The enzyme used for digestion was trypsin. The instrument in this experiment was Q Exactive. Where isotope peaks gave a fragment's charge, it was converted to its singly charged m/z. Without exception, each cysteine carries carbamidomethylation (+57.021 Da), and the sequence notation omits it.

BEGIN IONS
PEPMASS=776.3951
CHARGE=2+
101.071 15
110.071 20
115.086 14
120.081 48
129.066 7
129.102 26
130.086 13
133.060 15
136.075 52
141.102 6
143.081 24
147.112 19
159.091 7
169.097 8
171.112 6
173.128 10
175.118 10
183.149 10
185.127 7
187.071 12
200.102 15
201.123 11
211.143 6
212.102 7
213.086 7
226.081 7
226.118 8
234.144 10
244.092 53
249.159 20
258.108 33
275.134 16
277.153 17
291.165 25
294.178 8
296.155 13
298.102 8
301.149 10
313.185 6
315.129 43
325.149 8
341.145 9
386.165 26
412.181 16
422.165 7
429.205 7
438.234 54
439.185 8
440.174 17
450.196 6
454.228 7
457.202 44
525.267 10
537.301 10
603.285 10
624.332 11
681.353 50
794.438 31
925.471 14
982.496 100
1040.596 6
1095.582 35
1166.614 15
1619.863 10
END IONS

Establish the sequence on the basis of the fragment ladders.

Precursor at m/z 776.3951 and 2+, hence neutral mass 1550.776 Da.

y series, read from the C-terminus, starting from water plus a proton (19.018):
y1 147.112: +128.094 = K
y2 234.144: +87.032 = S
y3 291.165: +57.021 = G
y4 438.234: +147.069 = F
y5 537.301: +99.067 = V
y6 624.332: +87.031 = S
y7 681.353: +57.021 = G
y8 794.438: +113.085 = L/I
y9 925.471: +131.033 = M
y10 982.496: +57.025 = G
y11 1095.582: +113.086 = L/I
y12 1166.614: +71.032 = A
Mass difference, last y ion to MH+: 385.17 = a gap, left open

b series, read from the N-terminus, starting from a proton (1.007):
b2 143.081: +142.074 = perhaps A + A
b3 258.108: +115.027 = D
b4 386.165: +128.057 = Q
b5 457.202: +71.037 = A

Together the steps give {142.074}DQALGMLGSVFGSK, with each open stretch written as its mass. Read L as L or I.

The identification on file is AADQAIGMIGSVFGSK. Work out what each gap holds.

142.074: AA, 142.074 by calculation
Its calculated mass is 1550.776 Da, and the precursor gives 1550.776.

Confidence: near certain
Identified fragments: 101.071 -> immonium Q; 115.086 -> a2; 120.081 -> immonium F; 129.102 -> y1-H2O; 130.086 -> y1-NH3; 143.081 -> b2; 147.112 -> y1; 171.112 -> internal-IG; 185.127 -> internal-AI; 187.071 -> internal-AD; 200.102 -> internal-QA; 234.144 -> y2; 244.092 -> internal-DQ; 258.108 -> b3; 291.165 -> y3; 313.185 -> internal-QAI; 315.129 -> internal-ADQ; 386.165 -> b4; 429.205 -> a5; 438.234 -> y4; 440.174 -> b5-NH3; 457.202 -> b5; 537.301 -> y5; 624.332 -> y6; 681.353 -> y7; 794.438 -> y8; 925.471 -> y9; 982.496 -> y10; 1095.582 -> y11; 1166.614 -> y12